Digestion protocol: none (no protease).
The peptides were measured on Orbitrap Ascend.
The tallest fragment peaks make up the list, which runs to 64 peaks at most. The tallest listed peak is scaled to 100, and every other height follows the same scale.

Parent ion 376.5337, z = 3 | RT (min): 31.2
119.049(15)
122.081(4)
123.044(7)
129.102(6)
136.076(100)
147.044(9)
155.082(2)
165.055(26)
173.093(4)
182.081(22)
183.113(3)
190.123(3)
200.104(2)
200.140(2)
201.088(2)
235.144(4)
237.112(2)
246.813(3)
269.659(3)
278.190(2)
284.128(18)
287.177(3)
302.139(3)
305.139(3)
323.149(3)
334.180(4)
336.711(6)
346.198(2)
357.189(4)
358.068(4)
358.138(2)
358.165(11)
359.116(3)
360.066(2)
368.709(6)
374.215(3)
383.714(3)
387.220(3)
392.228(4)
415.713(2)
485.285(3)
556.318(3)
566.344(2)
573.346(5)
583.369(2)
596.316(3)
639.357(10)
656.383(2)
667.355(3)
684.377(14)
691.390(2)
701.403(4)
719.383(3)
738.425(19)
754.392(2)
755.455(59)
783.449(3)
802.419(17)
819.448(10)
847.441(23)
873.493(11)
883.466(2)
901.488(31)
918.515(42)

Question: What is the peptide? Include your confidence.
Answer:
1. AERKAQVYY, very high, 99%

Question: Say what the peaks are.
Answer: 136.076 [imm(Y)] | 755.455 [a7] | 182.081 [y1] | 684.377 [b6] | 334.180 [b6-NH3 2+] | 357.189 [b3] | 173.093 [a2] | 392.228 [b7 2+] | 556.318 [b5] | 783.449 [b7] | 383.714 [b7-NH3 2+] | 667.355 [b6-NH3] | 269.659 [b5-H2O 2+] | 485.285 [b4] | 201.088 [b2] | 656.383 [a6]

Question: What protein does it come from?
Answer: Endothelin-converting enzyme 1 (ECE1, P42892), residues 174 to 182.

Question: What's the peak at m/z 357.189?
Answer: m/z 357.189 = b3; the first 3 residues (AER), charge 1+.

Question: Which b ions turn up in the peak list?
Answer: b2, b3, b4, b5, b6 and b7.